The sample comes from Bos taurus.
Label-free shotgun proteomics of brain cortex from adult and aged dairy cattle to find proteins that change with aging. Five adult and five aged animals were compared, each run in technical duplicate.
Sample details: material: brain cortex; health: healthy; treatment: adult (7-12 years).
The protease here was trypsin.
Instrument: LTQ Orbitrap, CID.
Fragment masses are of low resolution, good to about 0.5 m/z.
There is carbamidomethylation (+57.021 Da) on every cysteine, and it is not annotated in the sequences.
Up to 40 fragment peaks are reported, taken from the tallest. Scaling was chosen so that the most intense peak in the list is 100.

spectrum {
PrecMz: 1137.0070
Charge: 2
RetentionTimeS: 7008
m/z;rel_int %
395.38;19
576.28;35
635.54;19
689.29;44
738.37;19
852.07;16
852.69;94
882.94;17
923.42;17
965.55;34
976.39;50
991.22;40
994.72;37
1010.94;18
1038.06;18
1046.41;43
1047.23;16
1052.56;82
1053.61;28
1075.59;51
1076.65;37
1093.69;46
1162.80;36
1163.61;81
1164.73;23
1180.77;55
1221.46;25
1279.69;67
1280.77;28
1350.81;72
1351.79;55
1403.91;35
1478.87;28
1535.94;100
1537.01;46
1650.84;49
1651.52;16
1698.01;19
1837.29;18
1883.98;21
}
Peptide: YEGSGEDGGAAVQSLYIAN[+0.9840]HAY
Estimated confidence: 95%
Other possibilities: none close
Chemical formula: C99H141N25O37 | Monoisotopic mass: 2271.9920 Da | Mass error: +3.3 ppm | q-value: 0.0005 | Taxon: Bos taurus | Neutral mass: 2271.999 Da | Order not fixed by the main ion series: Y1-E2, G3-E6, G9-A10, L15-Y16, A18-N19, A21-Y22
Assigned peaks:
- y5, 576.28
- y6, 689.29
- y8, 965.55
- y9, 1052.56
- y10, 1180.77
- y11, 1279.69
- y12, 1350.81
- y14, 1478.87
- y15, 1535.94
- y16, 1650.84
- y20++, 991.22
- b7, 738.37
- b10, 923.42
- b11, 994.72
- b12, 1093.69
- b13, 1221.46
- b17, 1698.01
- b19, 1883.98
- b20++, 1010.94
- b12-H2O, 1075.59
- y7 or b9, 852.69
- y9 M+1, 1053.61
- b12-H2O M+1, 1076.65
- y11 M+1, 1280.77
- y12 M+1, 1351.79
- y15 M+1, 1537.01